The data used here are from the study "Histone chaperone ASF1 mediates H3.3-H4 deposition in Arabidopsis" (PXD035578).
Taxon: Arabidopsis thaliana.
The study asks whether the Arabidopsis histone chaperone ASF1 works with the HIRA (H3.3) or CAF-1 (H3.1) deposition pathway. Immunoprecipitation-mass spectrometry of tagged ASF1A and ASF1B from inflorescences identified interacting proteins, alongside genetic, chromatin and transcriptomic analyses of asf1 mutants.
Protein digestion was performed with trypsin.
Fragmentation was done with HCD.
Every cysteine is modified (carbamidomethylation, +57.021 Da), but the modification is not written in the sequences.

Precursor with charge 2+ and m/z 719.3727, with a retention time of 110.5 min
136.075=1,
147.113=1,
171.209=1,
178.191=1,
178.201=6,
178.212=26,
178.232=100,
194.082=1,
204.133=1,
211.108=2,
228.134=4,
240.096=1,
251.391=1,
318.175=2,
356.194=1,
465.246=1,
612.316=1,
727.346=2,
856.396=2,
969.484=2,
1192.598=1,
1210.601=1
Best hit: VQQLLQ[Deamidated]DFFNGK
ID confidence: probable
Could also be: none found
PTMs: deamidation on Q6
Calculated monoisotopic mass: 1436.7300 Da
Cleavages seen: 10 of 11
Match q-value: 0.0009
Neutral mass: 1436.731 Da
Residues whose order the peaks leave open: V1-Q2
Annotated peaks: 147.113 -> y1, 204.133 -> y2, 318.175 -> y3, 465.246 -> y4, 612.316 -> y5, 727.346 -> y6, 856.396 -> y7, 969.484 -> y8, 1210.601 -> y10, 228.134 -> b2, 356.194 -> b3, 1192.598 -> y10-H2O, 211.108 -> b2-NH3